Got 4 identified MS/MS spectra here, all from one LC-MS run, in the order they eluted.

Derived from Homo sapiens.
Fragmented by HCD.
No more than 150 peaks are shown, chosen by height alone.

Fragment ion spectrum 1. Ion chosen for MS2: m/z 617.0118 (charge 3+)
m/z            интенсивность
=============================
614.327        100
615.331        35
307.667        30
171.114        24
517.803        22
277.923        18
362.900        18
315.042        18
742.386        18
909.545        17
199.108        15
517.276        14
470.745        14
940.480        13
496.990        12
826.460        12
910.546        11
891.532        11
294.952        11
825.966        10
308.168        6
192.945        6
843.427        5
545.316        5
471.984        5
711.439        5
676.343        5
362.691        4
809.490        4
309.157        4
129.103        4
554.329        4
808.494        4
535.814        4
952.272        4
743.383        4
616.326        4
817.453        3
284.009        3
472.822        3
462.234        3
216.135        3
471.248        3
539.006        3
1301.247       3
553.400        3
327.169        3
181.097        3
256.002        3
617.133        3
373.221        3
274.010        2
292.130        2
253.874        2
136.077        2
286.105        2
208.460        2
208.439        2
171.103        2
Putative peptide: TPPIKTLGTPTQPGSTPR
Match confidence: 0.90
Share of listed intensity explained: 66%
Protein: Nucleoporin NUP35 (NUP35, Q8NFH5)
Assignments: 614.327 -> y6+ | 615.331 -> y6+ M+1 | 307.667 -> y6++ | 171.114 -> a2+ | 742.386 -> y7+ | 909.545 -> b9+ | 199.108 -> b2+ | 517.276 -> y5+ | 470.745 -> y9++ | 940.480 -> y9+ | 910.546 -> b9+ M+1 | 891.532 -> b9-H2O+ | 825.966 -> y16++ | 308.168 -> y6++ M+1 | 843.427 -> y8+ | 545.316 -> b11-H2O++ | 362.691 -> y7-H2O++ | 309.157 -> PTQ-H2O internal | 554.329 -> b11++ | 808.494 -> b8+ | 743.383 -> y7+ M+1 | 817.453 -> y16-NH3++ | 462.234 -> y9-NH3++ | 471.248 -> y9++ M+1 | 327.169 -> PTQ internal | 181.097 -> b2-H2O+ | 373.221 -> y3+

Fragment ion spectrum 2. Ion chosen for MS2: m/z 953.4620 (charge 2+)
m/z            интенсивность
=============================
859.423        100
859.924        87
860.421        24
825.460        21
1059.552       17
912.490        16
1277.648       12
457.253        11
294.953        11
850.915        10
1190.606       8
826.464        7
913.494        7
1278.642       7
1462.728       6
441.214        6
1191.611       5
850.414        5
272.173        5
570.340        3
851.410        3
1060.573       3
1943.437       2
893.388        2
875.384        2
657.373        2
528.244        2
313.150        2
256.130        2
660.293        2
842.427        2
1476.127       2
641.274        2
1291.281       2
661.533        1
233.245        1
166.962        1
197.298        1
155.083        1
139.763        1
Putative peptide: STPGTGQSMFSPASIGQPR
Match confidence: 0.99
Share of listed intensity explained: 92%
Protein: Nucleoporin NUP35 (NUP35, Q8NFH5)
Assignments: 859.423 -> y17++ | 859.924 -> y17++ M+1 | 860.421 -> y17++ M+2 | 825.460 -> y8+ | 1059.552 -> y10+ | 912.490 -> y9+ | 1277.648 -> y12+ | 457.253 -> y4+ | 850.915 -> y17-NH3++ | 1190.606 -> y11+ | 826.464 -> y8+ M+1 | 913.494 -> y9+ M+1 | 1278.642 -> y12+ M+1 | 1462.728 -> y14+ | 441.214 -> PGTGQ internal | 1191.611 -> y11+ M+1 | 850.414 -> y17-H2O++ | 272.173 -> y2+ | 570.340 -> y5+ | 851.410 -> y17-NH3++ M+1 | 657.373 -> y6+ | 528.244 -> PGTGQS internal | 313.150 -> PGTG internal | 256.130 -> TPG internal | 155.083 -> PG internal

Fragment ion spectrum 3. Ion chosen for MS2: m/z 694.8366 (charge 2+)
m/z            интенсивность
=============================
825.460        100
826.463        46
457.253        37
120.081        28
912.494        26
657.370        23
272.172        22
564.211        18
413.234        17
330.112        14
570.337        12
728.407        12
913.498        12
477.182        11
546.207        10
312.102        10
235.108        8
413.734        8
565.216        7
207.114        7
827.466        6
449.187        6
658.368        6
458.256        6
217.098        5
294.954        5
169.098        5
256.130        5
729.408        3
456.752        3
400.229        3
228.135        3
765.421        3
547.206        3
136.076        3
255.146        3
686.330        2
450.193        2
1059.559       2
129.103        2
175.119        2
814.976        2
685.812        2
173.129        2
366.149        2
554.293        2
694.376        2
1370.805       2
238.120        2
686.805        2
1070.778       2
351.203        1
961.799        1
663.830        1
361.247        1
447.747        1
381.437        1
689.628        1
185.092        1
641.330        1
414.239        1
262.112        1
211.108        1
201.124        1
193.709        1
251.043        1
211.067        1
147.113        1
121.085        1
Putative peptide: [Gln->pyro-Glu]-QSMFSPASIGQPR
Match confidence: 0.99
Share of listed intensity explained: 92%
Protein: Nucleoporin NUP35 (NUP35, Q8NFH5)
Assignments: 825.460 -> y8+ | 826.463 -> y8+ M+1 | 457.253 -> y4+ | 120.081 -> imm F | 912.494 -> y9+ | 657.370 -> y6+ | 272.172 -> y2+ | 564.211 -> b5+ | 413.234 -> y8++ | 330.112 -> b3+ | 570.337 -> y5+ | 728.407 -> y7+ | 913.498 -> y9+ M+1 | 477.182 -> b4+ | 546.207 -> b5-H2O+ | 312.102 -> b3-H2O+ | 235.108 -> FS internal | 413.734 -> y8++ M+1 | 565.216 -> b5+ M+1 | 207.114 -> FS-CO internal | 827.466 -> y8+ M+2 | 449.187 -> a4+ | 658.368 -> y6+ M+1 | 458.256 -> y4+ M+1 | 217.098 -> FS-H2O internal | 169.098 -> PA internal | 256.130 -> SPA internal | 729.408 -> y7+ M+1 | 456.752 -> y9++ | 400.229 -> y3+ | 547.206 -> b5-H2O+ M+1 | 255.146 -> y2-NH3+ | 686.330 -> prec-NH3++ | 450.193 -> a4+ M+1 | 1059.559 -> y10+ | 175.119 -> y1+ | 173.129 -> SI-CO internal | 366.149 -> SMF internal | 554.293 -> PASIGQ internal | 238.120 -> SPA-H2O internal | 447.747 -> y9-H2O++ | 185.092 -> SP internal | 414.239 -> y8++ M+2 | 201.124 -> SI internal | 121.085 -> imm F M+1

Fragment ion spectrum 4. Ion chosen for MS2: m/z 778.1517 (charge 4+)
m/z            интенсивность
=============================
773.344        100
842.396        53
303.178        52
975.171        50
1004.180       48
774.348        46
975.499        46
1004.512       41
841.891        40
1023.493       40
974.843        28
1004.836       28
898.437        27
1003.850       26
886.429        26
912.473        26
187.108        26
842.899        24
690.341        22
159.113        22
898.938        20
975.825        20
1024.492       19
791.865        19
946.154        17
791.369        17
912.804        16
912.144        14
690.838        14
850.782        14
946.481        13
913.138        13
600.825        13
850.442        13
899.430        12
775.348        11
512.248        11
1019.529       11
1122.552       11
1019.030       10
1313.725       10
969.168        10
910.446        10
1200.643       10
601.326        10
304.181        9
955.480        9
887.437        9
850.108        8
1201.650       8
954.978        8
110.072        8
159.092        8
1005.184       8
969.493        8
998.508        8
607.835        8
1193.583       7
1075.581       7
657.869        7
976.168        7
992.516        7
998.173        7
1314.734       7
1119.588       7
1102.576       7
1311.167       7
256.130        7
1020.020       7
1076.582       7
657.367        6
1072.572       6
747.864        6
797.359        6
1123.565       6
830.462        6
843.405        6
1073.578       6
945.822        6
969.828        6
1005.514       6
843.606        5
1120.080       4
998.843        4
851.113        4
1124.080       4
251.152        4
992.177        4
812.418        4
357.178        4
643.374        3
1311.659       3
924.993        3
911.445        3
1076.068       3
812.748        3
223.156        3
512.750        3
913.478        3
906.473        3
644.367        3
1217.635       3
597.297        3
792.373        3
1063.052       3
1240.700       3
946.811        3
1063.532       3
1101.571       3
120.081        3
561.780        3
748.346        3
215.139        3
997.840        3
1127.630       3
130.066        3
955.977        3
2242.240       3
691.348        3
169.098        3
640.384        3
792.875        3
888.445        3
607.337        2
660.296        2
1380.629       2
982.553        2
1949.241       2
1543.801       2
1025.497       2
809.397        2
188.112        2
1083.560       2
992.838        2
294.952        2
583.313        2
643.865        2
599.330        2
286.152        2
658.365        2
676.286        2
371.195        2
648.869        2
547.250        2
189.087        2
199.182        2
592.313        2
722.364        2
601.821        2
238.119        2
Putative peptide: [Acetyl]-IVAVYSRIEQLLTSDWAVHIPEEDQR
Match confidence: 0.90
Share of listed intensity explained: 45%
Protein: Uncharacterized protein CXorf38 (CXorf38, Q8TB03)
Assignments: 773.344 -> y6+ | 842.396 -> y14++ M+1 | 303.178 -> y2+ | 774.348 -> y6+ M+1 | 841.891 -> y14++ | 1023.493 -> y8+ | 898.437 -> y15++ | 886.429 -> y7+ | 842.899 -> y14++ M+2 | 690.341 -> y11++ | 898.938 -> y15++ M+1 | 1024.492 -> y8+ M+1 | 791.865 -> y13++ M+1 | 791.369 -> y13++ | 690.838 -> y11++ M+1 | 775.348 -> y6+ M+2 | 512.248 -> y8++ | 1122.552 -> y9+ | 304.181 -> y2+ M+1 | 955.480 -> y16++ M+1 | 887.437 -> y7+ M+1 | 954.978 -> y16++ | 110.072 -> imm H | 159.092 -> imm W | 1193.583 -> y10+ | 657.869 -> b11++ | 657.367 -> b6-H2O+ | 747.864 -> y12++ | 1123.565 -> y9+ M+1 | 843.405 -> y14++ M+3 | 251.152 -> HI internal | 812.418 -> y20+++ | 812.748 -> y20+++ M+1 | 223.156 -> HI-CO internal | 512.750 -> y8++ M+1 | 597.297 -> y10++ | 792.373 -> y13++ M+2 | 561.780 -> y9++ | 215.139 -> LT internal | 955.977 -> y16++ M+2 | 792.875 -> y13++ M+3 | 888.445 -> y7+ M+2 | 1025.497 -> y8+ M+2 | 286.152 -> y2-NH3+ | 658.365 -> b11++ M+1 | 676.286 -> y5+ | 371.195 -> IEQ internal | 648.869 -> b11-H2O++ | 547.250 -> y4+ | 189.087 -> TS internal